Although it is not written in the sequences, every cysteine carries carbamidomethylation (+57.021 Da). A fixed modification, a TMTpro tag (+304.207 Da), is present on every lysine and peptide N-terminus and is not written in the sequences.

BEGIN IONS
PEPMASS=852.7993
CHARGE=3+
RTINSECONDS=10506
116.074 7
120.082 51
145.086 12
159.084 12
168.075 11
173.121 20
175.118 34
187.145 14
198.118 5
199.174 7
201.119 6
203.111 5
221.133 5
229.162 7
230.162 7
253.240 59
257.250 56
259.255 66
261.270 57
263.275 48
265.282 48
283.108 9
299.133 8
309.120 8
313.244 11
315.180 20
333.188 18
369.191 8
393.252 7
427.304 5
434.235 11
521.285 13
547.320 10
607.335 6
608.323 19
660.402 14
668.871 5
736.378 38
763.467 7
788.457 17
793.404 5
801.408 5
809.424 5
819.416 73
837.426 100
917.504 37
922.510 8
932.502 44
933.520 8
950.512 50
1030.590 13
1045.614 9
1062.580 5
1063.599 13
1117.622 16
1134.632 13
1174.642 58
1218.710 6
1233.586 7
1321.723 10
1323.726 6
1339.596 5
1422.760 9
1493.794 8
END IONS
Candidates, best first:
1. TDSQTLLATFGSLEQLLTASR [very high]
Mods: only the fixed ones; Molecular formula: C105[13C]7H187N27[15N]2O38; Calculated monoisotopic mass: 2555.3767 Da; Backbone bonds with an ion: 17 of 20; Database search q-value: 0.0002; Residues the ladder does not order: T1-D2, T9-F10, A19-S20
Ions assigned: immonium F at 120.082, y1 at 175.118, y3-H2O at 315.180, y3 at 333.188, y4 at 434.235, b2 at 521.285, y5 at 547.320, b3 at 608.323, y6 at 660.402, b4 at 736.378, y7 at 788.457, b5-H2O at 819.416, b5 at 837.426, y8 at 917.504, a6 at 922.510, b6-H2O at 932.502, b6 at 950.512, y9 at 1030.590, b7 at 1063.599, y10 at 1117.622, b8 at 1134.632, y11 at 1174.642, y13 at 1422.760, y14 at 1493.794

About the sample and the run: The material is from Cricetulus griseus. Conditions of this sample: run type: fraction series; strain: CHO-K1 GS; material: cells; extract: tryptic peptides, high pH reversed-phase fraction; fraction: fraction 4. Protease for the digest: trypsin. Acquired on timsTOF Pro.